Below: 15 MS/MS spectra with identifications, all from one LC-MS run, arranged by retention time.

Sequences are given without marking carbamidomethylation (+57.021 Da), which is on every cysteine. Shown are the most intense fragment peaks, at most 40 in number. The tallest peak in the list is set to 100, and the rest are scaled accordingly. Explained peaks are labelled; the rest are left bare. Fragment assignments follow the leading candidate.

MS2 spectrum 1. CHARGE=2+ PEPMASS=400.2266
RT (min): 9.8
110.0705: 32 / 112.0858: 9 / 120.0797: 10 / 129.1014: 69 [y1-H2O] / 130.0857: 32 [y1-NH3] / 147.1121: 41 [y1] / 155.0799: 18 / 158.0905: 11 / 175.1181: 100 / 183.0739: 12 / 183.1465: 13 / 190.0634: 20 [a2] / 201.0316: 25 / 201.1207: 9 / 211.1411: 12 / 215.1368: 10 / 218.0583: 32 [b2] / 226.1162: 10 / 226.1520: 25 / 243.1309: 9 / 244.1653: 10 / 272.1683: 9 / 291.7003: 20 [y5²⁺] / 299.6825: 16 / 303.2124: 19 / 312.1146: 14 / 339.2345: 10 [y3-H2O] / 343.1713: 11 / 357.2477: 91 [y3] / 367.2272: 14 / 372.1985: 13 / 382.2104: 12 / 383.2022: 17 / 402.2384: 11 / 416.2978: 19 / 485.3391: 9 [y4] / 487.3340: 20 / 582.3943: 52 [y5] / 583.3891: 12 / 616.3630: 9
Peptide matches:
* GCPKPIK, 0.95
Chemical formula: C35H62N10O9S | Cleavages seen: 4 of 6 | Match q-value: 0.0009

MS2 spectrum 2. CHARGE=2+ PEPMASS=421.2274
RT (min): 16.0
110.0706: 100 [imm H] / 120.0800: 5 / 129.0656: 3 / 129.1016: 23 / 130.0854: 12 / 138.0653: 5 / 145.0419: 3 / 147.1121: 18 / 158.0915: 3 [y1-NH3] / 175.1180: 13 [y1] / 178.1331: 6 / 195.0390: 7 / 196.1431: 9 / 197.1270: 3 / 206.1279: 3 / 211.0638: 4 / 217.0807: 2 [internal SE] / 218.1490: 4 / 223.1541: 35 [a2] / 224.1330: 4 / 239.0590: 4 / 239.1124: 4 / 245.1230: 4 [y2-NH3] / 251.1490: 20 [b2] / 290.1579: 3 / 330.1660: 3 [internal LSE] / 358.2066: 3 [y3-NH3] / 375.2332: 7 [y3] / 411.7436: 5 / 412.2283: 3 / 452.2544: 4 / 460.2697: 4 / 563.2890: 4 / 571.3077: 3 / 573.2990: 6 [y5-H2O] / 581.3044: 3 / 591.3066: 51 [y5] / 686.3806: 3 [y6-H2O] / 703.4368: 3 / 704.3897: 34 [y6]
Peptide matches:
* HLSELSR, 0.98
Chemical formula: C35H60N12O12 | Cleavages seen: 4 of 6 | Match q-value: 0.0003

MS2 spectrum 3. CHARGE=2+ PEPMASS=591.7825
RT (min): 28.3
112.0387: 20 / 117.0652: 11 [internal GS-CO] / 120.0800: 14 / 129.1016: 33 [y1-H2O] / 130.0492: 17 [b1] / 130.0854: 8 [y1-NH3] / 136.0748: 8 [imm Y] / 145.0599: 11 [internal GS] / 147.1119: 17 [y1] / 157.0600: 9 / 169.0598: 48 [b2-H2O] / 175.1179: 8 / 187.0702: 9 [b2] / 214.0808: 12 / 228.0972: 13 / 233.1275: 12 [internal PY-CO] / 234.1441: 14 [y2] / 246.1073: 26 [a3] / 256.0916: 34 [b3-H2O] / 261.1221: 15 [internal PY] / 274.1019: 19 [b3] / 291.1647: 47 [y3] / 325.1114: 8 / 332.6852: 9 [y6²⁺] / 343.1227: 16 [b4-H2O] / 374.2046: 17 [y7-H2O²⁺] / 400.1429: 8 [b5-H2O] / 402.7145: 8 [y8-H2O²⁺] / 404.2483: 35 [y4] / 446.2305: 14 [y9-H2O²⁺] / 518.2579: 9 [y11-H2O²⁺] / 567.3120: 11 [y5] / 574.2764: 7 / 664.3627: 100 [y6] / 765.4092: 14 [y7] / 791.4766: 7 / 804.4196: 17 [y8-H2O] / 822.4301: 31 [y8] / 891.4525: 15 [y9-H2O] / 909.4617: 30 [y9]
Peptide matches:
* (ac)-SGSSGTPYLGSK, 0.99
Chemical formula: C50H79N13O20 | Cleavages seen: 11 of 11 | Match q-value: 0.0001

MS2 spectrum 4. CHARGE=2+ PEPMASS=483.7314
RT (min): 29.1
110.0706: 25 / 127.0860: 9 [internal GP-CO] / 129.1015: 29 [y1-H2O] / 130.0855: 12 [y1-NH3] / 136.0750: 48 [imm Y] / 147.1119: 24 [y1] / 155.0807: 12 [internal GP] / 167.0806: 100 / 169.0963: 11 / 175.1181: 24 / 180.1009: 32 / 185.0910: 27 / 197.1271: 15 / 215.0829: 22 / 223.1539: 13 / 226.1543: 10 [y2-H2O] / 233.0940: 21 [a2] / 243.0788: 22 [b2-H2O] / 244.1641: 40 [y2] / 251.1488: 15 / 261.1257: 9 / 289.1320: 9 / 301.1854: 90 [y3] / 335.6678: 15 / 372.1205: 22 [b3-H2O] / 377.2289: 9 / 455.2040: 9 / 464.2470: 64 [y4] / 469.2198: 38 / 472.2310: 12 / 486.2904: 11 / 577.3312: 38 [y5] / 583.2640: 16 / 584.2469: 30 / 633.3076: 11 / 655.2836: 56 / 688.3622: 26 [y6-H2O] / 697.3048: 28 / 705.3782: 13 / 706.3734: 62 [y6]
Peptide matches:
* EMELYGPK, 0.99
Chemical formula: C43H67N9O14S | Cleavages seen: 6 of 7 | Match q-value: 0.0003
Likely interfering peptide: HIM(ox)GQNVADYMR, charge 3, m/z 484.22; its peaks: 175.12: y1, 251.15: b2, 455.20: b4, 469.22: y3, 583.26: b5, 584.25: y4, 655.28: y5, 697.30: b6

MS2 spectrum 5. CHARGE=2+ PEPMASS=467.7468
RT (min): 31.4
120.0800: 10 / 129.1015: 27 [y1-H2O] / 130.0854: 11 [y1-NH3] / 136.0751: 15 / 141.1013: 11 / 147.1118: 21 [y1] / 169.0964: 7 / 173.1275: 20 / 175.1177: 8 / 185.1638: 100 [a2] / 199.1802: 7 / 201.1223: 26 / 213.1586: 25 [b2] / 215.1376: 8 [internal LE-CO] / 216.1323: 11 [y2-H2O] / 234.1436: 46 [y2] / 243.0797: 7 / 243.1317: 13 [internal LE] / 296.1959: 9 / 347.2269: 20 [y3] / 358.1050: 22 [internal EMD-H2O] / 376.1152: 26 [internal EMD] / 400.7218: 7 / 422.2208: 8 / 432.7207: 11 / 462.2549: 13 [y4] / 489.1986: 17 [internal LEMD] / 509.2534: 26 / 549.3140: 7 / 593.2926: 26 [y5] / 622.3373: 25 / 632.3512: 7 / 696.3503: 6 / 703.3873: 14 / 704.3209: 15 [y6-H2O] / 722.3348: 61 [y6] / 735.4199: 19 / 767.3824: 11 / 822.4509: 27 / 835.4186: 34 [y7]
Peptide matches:
* VLEMDISK, 0.99
Chemical formula: C40H71N9O14S | Cleavages seen: 7 of 7 | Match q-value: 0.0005
Likely interfering peptide: LSLLSSTSK, charge 2, m/z 468.27; its peaks: 201.12: b2, 422.22: y4, 509.25: y5, 622.34: y6, 735.42: y7, 822.45: y8

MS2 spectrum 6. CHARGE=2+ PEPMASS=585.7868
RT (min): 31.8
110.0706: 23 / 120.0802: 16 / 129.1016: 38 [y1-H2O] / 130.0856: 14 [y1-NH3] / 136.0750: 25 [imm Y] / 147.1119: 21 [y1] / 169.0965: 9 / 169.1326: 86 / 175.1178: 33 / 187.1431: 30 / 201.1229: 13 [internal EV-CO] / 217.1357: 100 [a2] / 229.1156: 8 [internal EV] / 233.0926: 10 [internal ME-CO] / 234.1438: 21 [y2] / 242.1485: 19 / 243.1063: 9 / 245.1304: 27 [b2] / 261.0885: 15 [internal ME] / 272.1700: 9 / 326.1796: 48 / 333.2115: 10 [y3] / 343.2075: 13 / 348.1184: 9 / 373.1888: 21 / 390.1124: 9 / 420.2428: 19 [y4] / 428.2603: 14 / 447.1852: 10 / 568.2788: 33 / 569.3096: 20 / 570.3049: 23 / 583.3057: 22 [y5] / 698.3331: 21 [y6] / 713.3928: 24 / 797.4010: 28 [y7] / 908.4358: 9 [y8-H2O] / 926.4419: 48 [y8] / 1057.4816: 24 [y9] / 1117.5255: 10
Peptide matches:
* IMEVDYSVSK, 0.99
Chemical formula: C51H83N11O18S | Cleavages seen: 9 of 9 | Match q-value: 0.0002

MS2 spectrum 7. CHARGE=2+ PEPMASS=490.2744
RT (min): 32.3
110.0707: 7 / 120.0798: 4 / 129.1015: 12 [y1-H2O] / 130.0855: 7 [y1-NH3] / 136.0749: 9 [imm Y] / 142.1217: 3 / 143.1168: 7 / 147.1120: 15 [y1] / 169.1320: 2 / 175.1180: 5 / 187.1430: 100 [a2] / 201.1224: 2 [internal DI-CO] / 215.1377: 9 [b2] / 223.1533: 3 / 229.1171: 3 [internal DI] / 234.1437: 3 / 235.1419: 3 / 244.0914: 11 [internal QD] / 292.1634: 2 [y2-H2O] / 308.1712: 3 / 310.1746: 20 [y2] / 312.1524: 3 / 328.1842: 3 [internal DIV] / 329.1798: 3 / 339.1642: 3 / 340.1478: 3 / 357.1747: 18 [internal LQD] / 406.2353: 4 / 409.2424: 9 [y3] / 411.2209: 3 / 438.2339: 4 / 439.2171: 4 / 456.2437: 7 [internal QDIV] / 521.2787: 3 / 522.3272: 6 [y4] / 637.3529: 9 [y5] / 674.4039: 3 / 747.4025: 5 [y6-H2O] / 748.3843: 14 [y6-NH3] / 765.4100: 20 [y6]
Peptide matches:
* TLQDIVYK, 0.99
Chemical formula: C45H74N10O14 | Cleavages seen: 6 of 7 | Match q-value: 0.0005

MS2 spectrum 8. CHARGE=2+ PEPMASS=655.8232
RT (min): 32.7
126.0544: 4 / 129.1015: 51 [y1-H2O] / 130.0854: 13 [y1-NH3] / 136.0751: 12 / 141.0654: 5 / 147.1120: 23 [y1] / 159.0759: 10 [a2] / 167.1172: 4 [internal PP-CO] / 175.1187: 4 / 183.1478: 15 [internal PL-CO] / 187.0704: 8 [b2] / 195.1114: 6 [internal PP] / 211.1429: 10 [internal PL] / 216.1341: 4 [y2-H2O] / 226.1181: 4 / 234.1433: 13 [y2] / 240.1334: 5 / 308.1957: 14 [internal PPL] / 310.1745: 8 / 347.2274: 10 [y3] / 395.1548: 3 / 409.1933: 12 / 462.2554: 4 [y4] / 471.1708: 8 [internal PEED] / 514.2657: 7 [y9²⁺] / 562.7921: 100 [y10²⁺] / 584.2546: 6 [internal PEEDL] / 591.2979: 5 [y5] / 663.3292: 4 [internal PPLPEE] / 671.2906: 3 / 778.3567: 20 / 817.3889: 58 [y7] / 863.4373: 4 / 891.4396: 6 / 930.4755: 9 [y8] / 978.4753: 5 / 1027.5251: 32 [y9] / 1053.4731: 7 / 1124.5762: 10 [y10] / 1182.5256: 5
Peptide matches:
* GEPPLPEEDLSK, 0.99
Chemical formula: C57H91N13O22 | Cleavages seen: 9 of 11 | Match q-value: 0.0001

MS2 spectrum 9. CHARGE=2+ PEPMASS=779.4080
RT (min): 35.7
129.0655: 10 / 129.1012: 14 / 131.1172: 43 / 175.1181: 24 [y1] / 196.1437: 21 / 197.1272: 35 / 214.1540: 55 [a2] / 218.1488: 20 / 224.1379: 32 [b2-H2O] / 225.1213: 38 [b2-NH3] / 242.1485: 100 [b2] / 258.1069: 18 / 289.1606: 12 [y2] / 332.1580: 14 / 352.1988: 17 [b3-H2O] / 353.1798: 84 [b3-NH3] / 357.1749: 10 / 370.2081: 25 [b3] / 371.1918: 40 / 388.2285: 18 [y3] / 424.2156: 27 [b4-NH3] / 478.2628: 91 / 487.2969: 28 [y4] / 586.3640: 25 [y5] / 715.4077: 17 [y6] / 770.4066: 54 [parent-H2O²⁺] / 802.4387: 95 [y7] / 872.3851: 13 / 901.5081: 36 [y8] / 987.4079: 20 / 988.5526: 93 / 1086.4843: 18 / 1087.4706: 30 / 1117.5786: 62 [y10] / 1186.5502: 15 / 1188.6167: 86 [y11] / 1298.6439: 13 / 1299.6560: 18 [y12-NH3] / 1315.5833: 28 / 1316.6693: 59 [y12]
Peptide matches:
* QLQAESVSEVVVNR, 0.99
Chemical formula: C65H112N20O24 | Cleavages seen: 11 of 13 | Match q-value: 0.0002

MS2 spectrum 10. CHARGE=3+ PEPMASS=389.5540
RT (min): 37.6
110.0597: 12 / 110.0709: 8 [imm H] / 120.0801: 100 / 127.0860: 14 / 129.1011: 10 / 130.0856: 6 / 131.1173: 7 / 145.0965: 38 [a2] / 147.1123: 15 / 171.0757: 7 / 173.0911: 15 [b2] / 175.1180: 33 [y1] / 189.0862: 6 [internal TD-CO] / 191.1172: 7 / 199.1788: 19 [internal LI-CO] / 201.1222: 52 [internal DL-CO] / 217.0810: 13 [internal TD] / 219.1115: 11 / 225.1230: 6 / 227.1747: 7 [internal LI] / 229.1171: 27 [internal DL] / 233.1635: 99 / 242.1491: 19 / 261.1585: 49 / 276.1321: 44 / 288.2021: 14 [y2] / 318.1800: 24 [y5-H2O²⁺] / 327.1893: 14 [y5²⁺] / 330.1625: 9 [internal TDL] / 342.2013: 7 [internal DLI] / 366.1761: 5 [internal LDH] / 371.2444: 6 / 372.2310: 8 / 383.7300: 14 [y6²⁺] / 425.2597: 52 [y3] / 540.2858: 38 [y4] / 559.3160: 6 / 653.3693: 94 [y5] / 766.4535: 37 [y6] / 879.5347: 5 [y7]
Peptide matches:
* ATDLILDHIR, 0.99
Chemical formula: C51H87N15O16 | Cleavages seen: 8 of 9 | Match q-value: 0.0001

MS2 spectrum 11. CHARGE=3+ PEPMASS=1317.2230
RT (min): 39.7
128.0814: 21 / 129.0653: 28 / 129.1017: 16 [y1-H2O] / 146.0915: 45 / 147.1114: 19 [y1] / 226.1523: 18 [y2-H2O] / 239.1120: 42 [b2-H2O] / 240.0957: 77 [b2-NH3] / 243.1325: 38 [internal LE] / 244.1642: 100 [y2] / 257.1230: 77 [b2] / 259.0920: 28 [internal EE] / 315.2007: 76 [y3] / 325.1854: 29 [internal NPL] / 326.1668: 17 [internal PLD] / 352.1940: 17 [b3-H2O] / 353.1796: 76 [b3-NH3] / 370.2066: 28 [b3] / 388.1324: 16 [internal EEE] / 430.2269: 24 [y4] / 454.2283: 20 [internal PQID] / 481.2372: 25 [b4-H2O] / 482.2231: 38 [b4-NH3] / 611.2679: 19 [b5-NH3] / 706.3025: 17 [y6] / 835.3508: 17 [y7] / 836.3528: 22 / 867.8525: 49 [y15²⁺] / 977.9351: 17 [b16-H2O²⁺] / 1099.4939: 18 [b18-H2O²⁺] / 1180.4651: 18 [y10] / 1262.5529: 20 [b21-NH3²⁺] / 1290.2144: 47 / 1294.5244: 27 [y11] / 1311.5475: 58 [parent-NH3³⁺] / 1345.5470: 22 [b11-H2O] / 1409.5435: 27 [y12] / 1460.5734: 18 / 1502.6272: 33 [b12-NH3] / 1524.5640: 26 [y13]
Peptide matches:
* QQLEEEEENFSRPQIDENPLDDNSEEEM(ox)EDAPK, 0.90
Chemical formula: C161H245N43O71S | Cleavages seen: 13 of 32 | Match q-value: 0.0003

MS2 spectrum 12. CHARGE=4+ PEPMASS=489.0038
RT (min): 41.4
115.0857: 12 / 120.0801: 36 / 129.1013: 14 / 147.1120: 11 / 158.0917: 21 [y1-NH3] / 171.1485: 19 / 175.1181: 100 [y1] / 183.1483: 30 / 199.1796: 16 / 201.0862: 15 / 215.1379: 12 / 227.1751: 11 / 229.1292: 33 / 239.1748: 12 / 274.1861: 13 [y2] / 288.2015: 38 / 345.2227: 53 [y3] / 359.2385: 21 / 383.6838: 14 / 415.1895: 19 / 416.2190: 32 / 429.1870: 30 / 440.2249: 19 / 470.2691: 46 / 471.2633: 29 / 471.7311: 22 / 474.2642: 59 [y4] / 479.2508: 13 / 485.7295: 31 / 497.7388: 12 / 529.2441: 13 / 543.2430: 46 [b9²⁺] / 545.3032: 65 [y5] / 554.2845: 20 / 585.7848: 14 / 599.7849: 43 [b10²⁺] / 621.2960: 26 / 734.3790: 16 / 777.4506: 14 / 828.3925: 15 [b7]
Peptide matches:
* LDPHLDHPCLPLAEAVR, 0.99
Chemical formula: C86H137N25O25S | Cleavages seen: 8 of 16 | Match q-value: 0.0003

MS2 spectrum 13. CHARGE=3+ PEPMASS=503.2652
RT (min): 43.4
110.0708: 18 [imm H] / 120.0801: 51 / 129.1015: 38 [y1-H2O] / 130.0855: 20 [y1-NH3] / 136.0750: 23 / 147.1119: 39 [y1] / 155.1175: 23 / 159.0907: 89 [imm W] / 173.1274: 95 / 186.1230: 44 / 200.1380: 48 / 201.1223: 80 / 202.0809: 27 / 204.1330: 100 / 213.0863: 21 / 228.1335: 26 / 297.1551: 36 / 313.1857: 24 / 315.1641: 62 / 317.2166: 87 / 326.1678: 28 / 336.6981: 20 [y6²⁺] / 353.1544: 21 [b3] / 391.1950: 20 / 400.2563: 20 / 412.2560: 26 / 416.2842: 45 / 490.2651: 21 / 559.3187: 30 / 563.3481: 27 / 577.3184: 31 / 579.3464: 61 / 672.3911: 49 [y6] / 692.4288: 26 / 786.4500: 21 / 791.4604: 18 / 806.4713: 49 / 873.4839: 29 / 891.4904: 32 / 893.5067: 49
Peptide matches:
* NTHPSLWPDIISK, 0.90
Chemical formula: C69H106N18O20 | Cleavages seen: 3 of 12 | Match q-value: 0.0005

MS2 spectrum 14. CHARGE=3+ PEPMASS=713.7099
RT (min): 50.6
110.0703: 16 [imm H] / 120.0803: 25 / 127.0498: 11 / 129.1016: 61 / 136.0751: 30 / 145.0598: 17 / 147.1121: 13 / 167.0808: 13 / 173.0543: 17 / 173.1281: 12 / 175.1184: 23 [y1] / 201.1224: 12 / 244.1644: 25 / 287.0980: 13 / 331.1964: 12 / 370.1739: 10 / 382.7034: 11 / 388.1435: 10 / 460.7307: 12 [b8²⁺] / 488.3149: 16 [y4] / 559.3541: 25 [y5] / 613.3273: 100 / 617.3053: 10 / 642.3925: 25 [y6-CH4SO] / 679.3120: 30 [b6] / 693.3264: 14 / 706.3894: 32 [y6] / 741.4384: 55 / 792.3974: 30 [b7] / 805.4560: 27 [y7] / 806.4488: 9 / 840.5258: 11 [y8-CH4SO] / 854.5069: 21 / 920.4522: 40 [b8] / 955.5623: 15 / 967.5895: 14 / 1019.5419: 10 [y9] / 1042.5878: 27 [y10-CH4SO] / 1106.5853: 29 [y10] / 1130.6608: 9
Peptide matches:
* VQHQDALQISDVVM(ox)ASLLR, 0.99
Chemical formula: C91H155N27O30S | Cleavages seen: 10 of 18 | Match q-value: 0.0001

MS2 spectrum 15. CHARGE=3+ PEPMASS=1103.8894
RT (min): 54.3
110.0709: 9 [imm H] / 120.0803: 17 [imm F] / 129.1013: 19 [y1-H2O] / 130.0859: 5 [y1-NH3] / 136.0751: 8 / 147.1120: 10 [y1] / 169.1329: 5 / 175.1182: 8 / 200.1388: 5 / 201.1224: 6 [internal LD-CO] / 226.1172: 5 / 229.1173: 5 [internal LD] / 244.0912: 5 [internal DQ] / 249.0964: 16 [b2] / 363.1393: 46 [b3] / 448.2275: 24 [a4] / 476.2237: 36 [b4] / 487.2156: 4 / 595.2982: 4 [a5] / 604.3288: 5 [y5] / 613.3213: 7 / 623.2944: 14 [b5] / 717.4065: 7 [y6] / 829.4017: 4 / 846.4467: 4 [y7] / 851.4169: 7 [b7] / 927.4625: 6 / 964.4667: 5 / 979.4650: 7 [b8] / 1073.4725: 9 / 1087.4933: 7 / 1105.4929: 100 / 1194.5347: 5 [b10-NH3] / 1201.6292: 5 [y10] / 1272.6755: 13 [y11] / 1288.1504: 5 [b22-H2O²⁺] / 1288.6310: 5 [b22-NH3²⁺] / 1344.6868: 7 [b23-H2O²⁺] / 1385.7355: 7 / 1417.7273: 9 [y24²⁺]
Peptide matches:
* (pyro)-QHNIFLDQMTIDEDKLIAQNLELNETIK, 0.90
Chemical formula: C145H233N37O49S | Cleavages seen: 12 of 27 | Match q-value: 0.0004

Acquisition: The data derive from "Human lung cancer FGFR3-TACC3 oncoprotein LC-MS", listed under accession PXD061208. Species: Homo sapiens. Sample conditions: strain: A549; material: cell lysate immunoprecipitate; genotype: FGFR3 overexpression; extract: anti-FLAG immunoprecipitation. Digest: trypsin. The instrument was Orbitrap Exploris 480, and the fragmentation method was HCD.